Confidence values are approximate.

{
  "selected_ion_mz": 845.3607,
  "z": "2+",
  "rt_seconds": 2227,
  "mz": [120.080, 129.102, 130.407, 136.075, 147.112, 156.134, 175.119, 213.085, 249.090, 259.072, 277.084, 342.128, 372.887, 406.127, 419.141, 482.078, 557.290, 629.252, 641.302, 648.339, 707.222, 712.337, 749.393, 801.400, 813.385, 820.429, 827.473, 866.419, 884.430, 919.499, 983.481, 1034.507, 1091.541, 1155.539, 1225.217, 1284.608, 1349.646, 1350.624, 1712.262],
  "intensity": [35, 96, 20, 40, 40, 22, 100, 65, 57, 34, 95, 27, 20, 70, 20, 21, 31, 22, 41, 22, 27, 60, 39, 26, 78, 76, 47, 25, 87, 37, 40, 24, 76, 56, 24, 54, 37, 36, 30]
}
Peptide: M[+15.9949]EEEGDVATAFTM[+15.9949]AR, probability 99%
Theoretical neutral mass: 1688.7022 Da | Intensity explained: 68% | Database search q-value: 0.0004 | Observed mass: 1688.707 Da | Order taken from the database: M1-E2, G5-D6, F11-A14
Peak annotations: [(175.119, "y1"), (641.302, "y5"), (712.337, "y6"), (813.385, "y7"), (884.430, "y8"), (983.481, "y9"), (1155.539, "y11"), (1284.608, "y12"), (277.084, "b2"), (406.127, "b3"), (707.222, "b6"), (648.339, "y6-CH4SO"), (749.393, "y7-CH4SO"), (820.429, "y8-CH4SO"), (866.419, "y8-H2O"), (919.499, "y9-CH4SO"), (1091.541, "y11-CH4SO"), (213.085, "b2-CH4SO"), (259.072, "b2-H2O"), (342.128, "b3-CH4SO"), (249.090, "a2"), (120.080, "imm. F")]

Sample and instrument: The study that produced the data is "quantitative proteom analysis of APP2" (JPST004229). The biological source of the sample is Arabidopsis thaliana. The study examines how Rubisco large subunit (RbcL) in Arabidopsis is processed at its N-terminus by chloroplast aminopeptidases (MetAP1C, AMPP2) and the acetyltransferase GNAT7. It asks how disrupting this pathway affects Rubisco assembly, stimulation and stability. This dataset is a quantitative proteome analysis related to AMPP2. Digest: trypsin. Acquisition details: instrument Orbitrap Exploris 480, fragmentation HCD.